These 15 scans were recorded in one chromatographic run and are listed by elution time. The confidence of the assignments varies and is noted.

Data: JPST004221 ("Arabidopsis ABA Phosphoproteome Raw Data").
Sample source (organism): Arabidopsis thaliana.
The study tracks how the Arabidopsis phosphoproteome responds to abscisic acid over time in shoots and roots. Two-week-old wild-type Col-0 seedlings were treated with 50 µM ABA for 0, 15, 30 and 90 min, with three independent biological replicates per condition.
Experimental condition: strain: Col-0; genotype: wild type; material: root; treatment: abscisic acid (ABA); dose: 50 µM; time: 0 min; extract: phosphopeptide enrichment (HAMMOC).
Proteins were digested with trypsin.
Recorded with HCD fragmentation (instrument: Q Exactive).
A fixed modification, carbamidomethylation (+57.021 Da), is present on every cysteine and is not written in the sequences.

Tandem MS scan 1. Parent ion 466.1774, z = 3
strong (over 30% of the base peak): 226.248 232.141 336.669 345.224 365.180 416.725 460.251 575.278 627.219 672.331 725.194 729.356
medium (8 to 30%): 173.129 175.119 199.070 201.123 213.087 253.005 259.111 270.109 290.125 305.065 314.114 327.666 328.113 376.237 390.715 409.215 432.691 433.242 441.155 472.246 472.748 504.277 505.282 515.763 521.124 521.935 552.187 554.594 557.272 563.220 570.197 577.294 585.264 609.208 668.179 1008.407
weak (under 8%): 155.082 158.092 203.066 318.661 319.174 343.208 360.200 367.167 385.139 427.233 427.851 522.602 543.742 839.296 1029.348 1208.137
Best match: S(ph)HM(ox)SEGPDDLGR (prob. 98%)
Mods: phosphorylation on S1 and oxidation on M3; Residues the ladder does not order: S1-H2, M3-E5
Annotation: 155.08 internal-GP, 158.09 y1-NH3, 175.12 y1, 213.09 internal-PD, 232.14 y2, 270.11 internal-GPD, 305.07 b2, 314.11 b6-H3PO4^2, 327.67 y6-H2O^2, 328.11 internal-PDD, 336.67 y6^2, 345.22 y3, 365.18 y7^2, 385.14 internal-GPDD, 441.16 b4-H3PO4, 460.25 y4, 521.12 b4-H2O, 557.27 y5-H2O, 570.20 b5-H3PO4, 575.28 y5, 627.22 b6-H3PO4, 668.18 b5, 672.33 y6, 725.19 b6, 729.36 y7, 839.30 b8-H3PO4

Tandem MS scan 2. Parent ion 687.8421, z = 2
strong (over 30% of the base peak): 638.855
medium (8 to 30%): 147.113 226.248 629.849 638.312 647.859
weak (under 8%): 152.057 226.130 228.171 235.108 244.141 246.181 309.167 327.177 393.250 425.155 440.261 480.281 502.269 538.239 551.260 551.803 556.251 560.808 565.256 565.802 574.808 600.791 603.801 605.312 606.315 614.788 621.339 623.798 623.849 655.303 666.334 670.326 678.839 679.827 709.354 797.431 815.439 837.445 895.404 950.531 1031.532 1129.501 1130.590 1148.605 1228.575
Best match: RST(ph)LKNDSFVK (prob. 60%); RS(ph)TLKNDSFVK (prob. 40%)
Annotation (best match): 147.11 y1, 226.13 b2-H2O, 228.17 y2-H2O, 235.11 internal-SF, 244.14 b2, 246.18 y2, 327.18 b3-H3PO4, 393.25 y3, 425.16 b3, 440.26 b4-H3PO4, 480.28 y4, 538.24 b4, 556.25 b9-H2O^2, 560.81 y10-H3PO4^2, 565.26 b9^2, 565.80 b10-H3PO4^2, 600.79 y10-H2O^2, 614.79 b10^2, 638.86 precursor-H3PO4^2, 666.33 b5, 678.84 precursor-H2O^2, 709.35 y6, 797.43 b7-H3PO4, 837.45 y7, 895.40 b7, 950.53 y8, 1031.53 b9-H3PO4, 1129.50 b9, 1130.59 b10-H3PO4, 1228.58 b10

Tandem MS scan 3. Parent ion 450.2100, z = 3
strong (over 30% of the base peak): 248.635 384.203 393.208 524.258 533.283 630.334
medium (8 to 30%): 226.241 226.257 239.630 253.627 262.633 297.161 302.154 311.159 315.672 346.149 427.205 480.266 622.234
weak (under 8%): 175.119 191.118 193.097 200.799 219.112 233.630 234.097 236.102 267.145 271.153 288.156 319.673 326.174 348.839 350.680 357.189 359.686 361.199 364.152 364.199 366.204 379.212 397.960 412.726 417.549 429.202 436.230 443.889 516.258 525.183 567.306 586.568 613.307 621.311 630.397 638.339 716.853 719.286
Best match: NRS(ph)SPPPPGGFR (prob. 50%); NRSS(ph)PPPPGGFR (prob. 50%)
Annotation (best match): 175.12 y1, 262.63 b5-H3PO4^2, 267.15 y5^2, 271.15 b2, 311.16 b6-H3PO4^2, 315.67 y6^2, 359.69 b7-H3PO4^2, 361.20 y3-H2O, 364.20 y7^2, 379.21 y3, 412.73 y8^2, 417.55 precursor-H3PO4^3, 427.21 b4-H3PO4, 436.23 y4, 516.26 y5-NH3, 524.26 b5-H3PO4, 525.18 b4, 533.28 y5, 613.31 y6-NH3, 621.31 b6-H3PO4, 622.23 b5, 630.33 y6, 719.29 b6

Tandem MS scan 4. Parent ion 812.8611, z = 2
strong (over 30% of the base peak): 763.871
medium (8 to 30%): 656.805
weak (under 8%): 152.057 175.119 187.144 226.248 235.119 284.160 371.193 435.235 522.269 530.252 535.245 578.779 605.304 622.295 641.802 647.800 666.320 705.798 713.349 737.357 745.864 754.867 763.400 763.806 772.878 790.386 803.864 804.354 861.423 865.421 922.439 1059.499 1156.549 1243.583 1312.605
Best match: TLS(ph)SPHGQAGSSPYR (prob. 98%)
Mods: phosphorylation on S3; Residues the ladder does not order: T1-L2, G10-S11, P13-Y14
Annotation: 175.12 y1, 187.14 a2, 235.12 internal-PH, 284.16 b3-H3PO4, 371.19 b4-H3PO4, 435.24 y3, 522.27 y4, 530.25 y10^2, 578.78 y11^2, 605.30 b6-H3PO4, 622.30 y12^2, 656.81 y13-H3PO4^2, 666.32 y6, 705.80 y13^2, 713.35 y14-H3PO4^2, 737.36 y7, 763.87 precursor-H3PO4^2, 790.39 b8-H3PO4, 804.35 precursor-NH3^2, 861.42 b9-H3PO4, 865.42 y8, 922.44 y9, 1059.50 y10, 1156.55 y11, 1243.58 y12, 1312.61 y13-H3PO4

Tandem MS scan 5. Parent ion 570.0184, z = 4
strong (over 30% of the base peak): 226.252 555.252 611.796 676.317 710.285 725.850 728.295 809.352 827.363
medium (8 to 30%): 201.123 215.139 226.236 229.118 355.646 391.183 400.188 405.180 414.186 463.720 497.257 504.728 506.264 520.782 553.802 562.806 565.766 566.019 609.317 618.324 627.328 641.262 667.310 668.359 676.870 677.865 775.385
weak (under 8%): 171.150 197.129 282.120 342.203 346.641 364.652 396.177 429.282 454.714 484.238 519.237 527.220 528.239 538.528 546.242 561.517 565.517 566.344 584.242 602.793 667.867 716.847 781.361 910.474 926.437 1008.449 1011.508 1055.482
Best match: GSHSGTGGSVVELTSTS(ph)SHGPKK (prob. 35%); GSHSGTGGSVVELTSTSS(ph)HGPKK (prob. 30%); GSHSGTGGSVVELTS(ph)TSSHGPKK (prob. 20%); GSHSGTGGSVVELTST(ph)SSHGPKK (prob. 15%)
Protein: ABC transporter G family member 34 (ABCG34, Q7PC87); Taxon: Arabidopsis thaliana
Annotation (best match): 197.13 internal-LT-H2O, 201.12 internal-VE-CO, 215.14 internal-LT, 229.12 internal-VE, 282.12 b3, 342.20 internal-VEL, 355.65 b9-H2O^2, 364.65 b9^2, 405.18 b10-H2O^2, 414.19 b10^2, 429.28 y4, 454.71 b11-H2O^2, 463.72 b11^2, 484.24 y13^3, 504.73 y9^2, 506.26 y10-H3PO4^2, 519.24 b12-H2O^2, 527.22 b6, 528.24 b12^2, 546.24 y10-H2O^2, 555.25 y10^2, 562.81 y11-H3PO4^2, 565.52 precursor-H2O^4, 565.77 precursor-NH3^4, 566.02 precursor-NH3^4 iso1, 566.34 y5, 584.24 b7, 602.79 y11-H2O^2, 611.80 y11^2, 627.33 y12-H3PO4^2, 641.26 b8, 667.31 y12-H2O^2, 676.32 y12^2, 710.29 b9-H2O, 716.85 y13-H2O^2, 725.85 y13^2, 728.30 b9, 775.39 y14^2, 809.35 b10-H2O, 827.36 b10, 910.47 y9-H3PO4, 926.44 b11, 1008.45 y9, 1055.48 b12

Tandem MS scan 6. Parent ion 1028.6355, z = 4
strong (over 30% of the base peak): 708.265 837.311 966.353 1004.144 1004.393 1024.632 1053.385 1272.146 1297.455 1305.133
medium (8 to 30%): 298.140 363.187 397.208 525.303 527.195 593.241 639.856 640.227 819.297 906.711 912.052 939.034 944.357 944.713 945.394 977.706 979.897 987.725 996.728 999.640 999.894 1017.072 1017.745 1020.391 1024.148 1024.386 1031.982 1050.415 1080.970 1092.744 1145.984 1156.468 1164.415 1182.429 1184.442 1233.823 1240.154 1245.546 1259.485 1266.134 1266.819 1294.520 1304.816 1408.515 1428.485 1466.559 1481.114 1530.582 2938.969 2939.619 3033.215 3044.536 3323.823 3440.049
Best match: AKPAEVKPAEEKPES(ph)DEEDES(ph)DDEDESEEDDDSEK (prob. 90%)
Mods: phosphorylation on S15 and phosphorylation on S21; Residues the ladder does not order: A1-K12, P13-E24, S33-K35
Annotation: 298.14 internal-PAE, 363.19 y3, 397.21 internal-PAEV, 525.30 internal-PAEVK, 527.20 y9^2, 593.24 y5, 639.86 b12^2, 640.23 y11-H2O^2, 708.27 y6, 819.30 y7-H2O, 837.31 y7, 939.03 b24^3, 966.35 y8, 1004.14 precursor-H3PO4^4, 1004.39 precursor-H3PO4^4 iso1, 1020.39 b26^3, 1024.39 precursor-NH3^4, 1024.63 precursor-NH3^4 iso1, 1053.39 y9, 1164.42 y10-H2O, 1182.43 y10, 1297.46 y11

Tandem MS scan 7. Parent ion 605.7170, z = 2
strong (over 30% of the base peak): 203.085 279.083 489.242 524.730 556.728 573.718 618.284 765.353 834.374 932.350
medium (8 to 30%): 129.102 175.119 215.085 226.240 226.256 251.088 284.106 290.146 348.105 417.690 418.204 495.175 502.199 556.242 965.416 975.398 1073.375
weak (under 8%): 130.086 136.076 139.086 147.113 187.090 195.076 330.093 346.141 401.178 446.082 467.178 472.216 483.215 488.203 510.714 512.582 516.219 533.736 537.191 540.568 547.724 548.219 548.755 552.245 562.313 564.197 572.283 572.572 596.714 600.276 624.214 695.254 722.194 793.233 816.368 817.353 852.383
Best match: M(ox)MS(ph)FEAQDR (prob. 98%)
Mods: oxidation on M1 and phosphorylation on S3; Residues the ladder does not order: M1-M2
Annotation: 175.12 y1, 215.09 b2-CH4SO, 251.09 a2, 279.08 b2, 290.15 y2, 348.11 b3-H3PO4, 401.18 y3-NH3, 417.69 y7-H3PO4^2, 418.20 y3, 446.08 b3, 472.22 y4-NH3, 483.22 y8-H3PO4^2, 489.24 y4, 495.18 b4-H3PO4, 556.73 precursor-H3PO4^2, 573.72 precursor-CH4SO^2, 596.71 precursor-H2O^2, 600.28 y5-H2O, 618.28 y5, 624.21 b5-H3PO4, 695.25 b6-H3PO4, 722.19 b5, 765.35 y6, 793.23 b6, 834.37 y7-H3PO4, 932.35 y7, 965.42 y8-H3PO4

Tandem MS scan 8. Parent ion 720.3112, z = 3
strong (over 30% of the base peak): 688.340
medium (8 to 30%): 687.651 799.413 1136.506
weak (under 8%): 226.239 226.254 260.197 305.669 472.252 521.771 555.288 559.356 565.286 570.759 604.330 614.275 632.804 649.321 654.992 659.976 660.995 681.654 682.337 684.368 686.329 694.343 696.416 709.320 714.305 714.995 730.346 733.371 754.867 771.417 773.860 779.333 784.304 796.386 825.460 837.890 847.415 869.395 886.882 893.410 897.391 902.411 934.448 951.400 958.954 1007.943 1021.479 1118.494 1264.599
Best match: ARS(ph)S(ph)DDGKEDIEHTGILR (prob. 60%)
Annotation: 559.36 y5, 684.37 y12^2, 687.65 precursor-H3PO4^3, 696.42 y6, 714.31 precursor-H2O^3, 733.37 y13-NH3^2, 825.46 y7

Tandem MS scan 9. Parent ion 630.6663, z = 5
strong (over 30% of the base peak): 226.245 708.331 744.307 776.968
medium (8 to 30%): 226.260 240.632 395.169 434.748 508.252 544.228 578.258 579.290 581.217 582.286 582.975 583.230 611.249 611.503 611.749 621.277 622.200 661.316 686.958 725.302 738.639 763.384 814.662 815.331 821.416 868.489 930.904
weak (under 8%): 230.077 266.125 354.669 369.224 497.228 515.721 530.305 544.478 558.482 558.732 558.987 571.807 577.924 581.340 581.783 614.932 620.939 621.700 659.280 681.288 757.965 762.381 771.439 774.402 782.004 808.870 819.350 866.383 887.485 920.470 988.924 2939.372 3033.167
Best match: HQEIAEIGDT(ph)DEDEDDDHHPPEELKR (prob. 99%)
Mods: phosphorylation on T10; Residues the ladder does not order: H1-Q2, D9-T10, E14-D17, P21-R26
Annotation: 266.13 b2, 354.67 b6^2, 395.17 b3, 434.75 y7^2, 508.25 b4, 571.81 y9^2, 577.92 y14^3, 578.26 y14^3 iso1, 579.29 b5, 620.94 y15^3, 621.28 y15^3 iso1, 659.28 y16^3, 708.33 b6, 757.97 y18^3, 771.44 y6, 776.97 y19^3, 808.87 y13^2, 814.66 y20^3, 821.42 b7, 866.38 y14^2, 868.49 y7, 930.90 y15^2

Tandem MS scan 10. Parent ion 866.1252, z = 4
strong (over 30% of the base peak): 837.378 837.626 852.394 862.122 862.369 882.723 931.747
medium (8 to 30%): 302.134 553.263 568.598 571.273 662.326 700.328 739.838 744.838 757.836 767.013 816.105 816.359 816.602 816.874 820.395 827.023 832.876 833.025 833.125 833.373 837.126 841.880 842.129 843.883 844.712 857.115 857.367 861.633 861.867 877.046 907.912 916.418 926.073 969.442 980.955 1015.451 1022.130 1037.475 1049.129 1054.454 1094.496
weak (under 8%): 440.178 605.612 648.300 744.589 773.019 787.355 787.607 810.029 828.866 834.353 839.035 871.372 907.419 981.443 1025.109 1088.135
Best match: AETSS(ph)LFNSEQNNQQPQTHSSM(ox)EKPQFDR (prob. 35%); AETSSLFNS(ph)EQNNQQPQTHSSM(ox)EKPQFDR (prob. 30%); AETS(ph)SLFNSEQNNQQPQTHSSM(ox)EKPQFDR (prob. 25%)
Annotation (best match): 302.13 b3, 568.60 y14^3, 571.27 b6-H3PO4, 662.33 y5, 739.84 y12^2, 816.11 y27^4, 816.36 y27^4 iso1, 820.40 y14-CH4SO^2, 843.88 y14-NH3^2, 844.71 y21^3, 852.39 y14^2, 861.87 precursor-NH3^4, 862.12 precursor-NH3^4 iso1, 862.37 precursor-NH3^4 iso2, 882.72 y22^3, 907.42 y15-H2O^2, 907.91 y15-NH3^2, 916.42 y15^2, 931.75 y23^3, 969.44 y24^3, 1025.11 y25^3, 1037.48 y17^2, 1094.50 y18^2

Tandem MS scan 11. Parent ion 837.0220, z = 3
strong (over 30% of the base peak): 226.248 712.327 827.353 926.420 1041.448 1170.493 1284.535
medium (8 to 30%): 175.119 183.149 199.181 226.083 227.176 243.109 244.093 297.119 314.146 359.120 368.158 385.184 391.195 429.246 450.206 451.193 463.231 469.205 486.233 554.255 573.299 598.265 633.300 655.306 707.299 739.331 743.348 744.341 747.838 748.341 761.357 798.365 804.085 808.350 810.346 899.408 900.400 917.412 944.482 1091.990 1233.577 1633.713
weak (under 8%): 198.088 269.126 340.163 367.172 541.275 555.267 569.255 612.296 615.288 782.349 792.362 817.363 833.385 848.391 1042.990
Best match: QNAATFQSS(ph)PLNEDVDGTYSER (prob. 99%)
Mods: phosphorylation on S9; Residues the ladder does not order: Q1-N2, P10-L11, S20-E21
Annotation: 175.12 y1, 226.08 b2-NH3, 243.11 b2, 244.09 internal-NE, 297.12 b3-NH3, 314.15 b3, 359.12 internal-NED, 367.17 b4-H2O, 368.16 b4-NH3, 385.18 b4, 391.20 y3, 469.21 b5-NH3, 486.23 b5, 554.26 y4, 569.26 internal-PLNED, 615.29 b6-H2O, 633.30 b6, 655.31 y5, 712.33 y6, 739.33 y13-NH3^2, 743.35 b7-H2O, 747.84 y13^2, 748.34 y13^2 iso1, 761.36 b7, 782.35 y14-H3PO4^2, 827.35 y7, 848.39 b8, 917.41 b9-H3PO4, 926.42 y8, 1041.45 y9, 1170.49 y10, 1284.54 y11

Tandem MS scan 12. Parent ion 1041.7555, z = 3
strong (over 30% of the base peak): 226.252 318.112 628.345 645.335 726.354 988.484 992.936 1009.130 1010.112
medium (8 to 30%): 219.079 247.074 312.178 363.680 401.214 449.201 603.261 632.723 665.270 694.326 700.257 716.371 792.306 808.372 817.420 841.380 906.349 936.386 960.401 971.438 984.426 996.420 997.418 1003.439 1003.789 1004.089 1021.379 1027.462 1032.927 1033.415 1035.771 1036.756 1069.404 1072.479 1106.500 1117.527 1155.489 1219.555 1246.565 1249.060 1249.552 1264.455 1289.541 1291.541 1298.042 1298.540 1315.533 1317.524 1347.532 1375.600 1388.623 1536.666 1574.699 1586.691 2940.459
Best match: DMAIGNDS(ph)GGS(ph)NKAAAQEEEGNTAPFPER (prob. 90%)
Mods: phosphorylation on S8 and phosphorylation on S11; Residues the ladder does not order: D1-M2, I4-A15, A16-Q17, G21-N22, P25-F26, P27-R29
Annotation: 219.08 a2, 247.07 b2, 318.11 b3, 401.21 y3, 645.34 y5, 700.26 b7-NH3, 716.37 y6, 817.42 y7, 988.48 y9, 1117.53 y10, 1246.57 y11, 1298.04 y25-H3PO4^2, 1298.54 y25-H3PO4^2 iso1, 1375.60 y12, 1574.70 y14

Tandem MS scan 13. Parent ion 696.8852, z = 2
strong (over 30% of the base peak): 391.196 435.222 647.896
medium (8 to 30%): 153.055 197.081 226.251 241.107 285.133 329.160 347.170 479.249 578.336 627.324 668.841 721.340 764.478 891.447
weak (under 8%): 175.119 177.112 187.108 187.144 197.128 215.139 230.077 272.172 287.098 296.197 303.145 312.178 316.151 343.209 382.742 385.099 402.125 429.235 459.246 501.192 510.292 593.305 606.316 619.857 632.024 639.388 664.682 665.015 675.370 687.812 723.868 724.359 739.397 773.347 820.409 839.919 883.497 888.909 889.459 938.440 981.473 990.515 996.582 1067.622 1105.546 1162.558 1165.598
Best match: KVALT(ph)SLQSLPR (prob. 60%); KVALTS(ph)LQSLPR (prob. 15%); KVALTSLQS(ph)LPR (prob. 15%)
Annotation (best match): 175.12 y1, 272.17 y2, 593.31 b5, 647.90 precursor-H3PO4^2, 883.50 y8-H3PO4, 981.47 y8, 990.52 b9-H2O, 996.58 y9-H3PO4, 1067.62 y10-H3PO4, 1165.60 y10

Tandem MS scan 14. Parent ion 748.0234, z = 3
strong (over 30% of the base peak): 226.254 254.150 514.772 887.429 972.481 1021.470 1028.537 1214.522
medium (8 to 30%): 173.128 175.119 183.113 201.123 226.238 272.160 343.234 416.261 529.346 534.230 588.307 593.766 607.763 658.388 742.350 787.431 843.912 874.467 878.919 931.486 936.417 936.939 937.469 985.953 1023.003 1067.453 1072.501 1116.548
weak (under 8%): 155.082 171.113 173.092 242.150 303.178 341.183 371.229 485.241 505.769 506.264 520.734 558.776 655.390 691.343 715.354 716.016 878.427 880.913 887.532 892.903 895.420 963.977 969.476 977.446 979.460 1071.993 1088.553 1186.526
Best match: VTAVSGS(ph)RDNFPGSEELLQR (prob. 99%)
Mods: phosphorylation on S7; Residues the ladder does not order: G6-N10
Annotation: 155.08 internal-PG, 171.11 internal-AV, 173.09 internal-TA, 173.13 a2, 175.12 y1, 183.11 b2-H2O, 201.12 b2, 242.15 internal-LQ, 254.15 b3-H2O, 272.16 b3, 303.18 y2, 343.23 a4, 371.23 b4, 416.26 y3, 485.24 b10-H3PO4^2, 505.77 y9-H2O^2, 506.26 y9-NH3^2, 514.77 y9^2, 529.35 y4, 534.23 b10^2, 558.78 b11-H3PO4^2, 588.31 y10^2, 607.76 b11^2, 658.39 y5, 742.35 precursor-NH3^3, 787.43 y6, 843.91 y15-H3PO4^2, 874.47 y7, 887.43 y16-H3PO4^2, 892.90 y15^2, 931.49 y8, 936.42 y16^2, 969.48 b10-H3PO4, 972.48 y18-H3PO4^2, 977.45 y17-NH3^2, 985.95 y17^2, 1021.47 y18^2, 1023.00 y19-H3PO4^2, 1028.54 y9, 1067.45 b10, 1071.99 y19^2, 1072.50 y19^2 iso1, 1116.55 b11-H3PO4, 1186.53 a11, 1214.52 b11

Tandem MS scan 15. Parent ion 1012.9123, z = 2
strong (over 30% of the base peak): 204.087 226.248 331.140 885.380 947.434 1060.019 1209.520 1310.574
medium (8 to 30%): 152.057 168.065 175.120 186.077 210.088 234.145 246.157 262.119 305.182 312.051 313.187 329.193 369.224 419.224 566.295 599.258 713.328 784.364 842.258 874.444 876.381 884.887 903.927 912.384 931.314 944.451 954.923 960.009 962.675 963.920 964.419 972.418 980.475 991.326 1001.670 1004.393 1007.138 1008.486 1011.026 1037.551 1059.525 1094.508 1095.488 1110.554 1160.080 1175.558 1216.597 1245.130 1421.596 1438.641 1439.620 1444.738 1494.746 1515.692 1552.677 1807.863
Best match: ASS(ph)FNQTDFYAM(ox)FNASK (prob. 75%); AS(ph)SFNQTDFYAM(ox)FNASK (prob. 25%)
Annotation (best match): 234.15 y2, 305.18 y3, 419.22 y4, 566.30 y5, 713.33 y6, 784.36 y7, 884.89 y15-H3PO4^2, 931.31 b8, 947.43 y8, 963.92 precursor-H3PO4^2, 964.42 precursor-H3PO4^2 iso1, 1004.39 precursor-NH3^2, 1094.51 y9, 1209.52 y10, 1310.57 y11, 1421.60 y12-NH3, 1438.64 y12, 1552.68 y13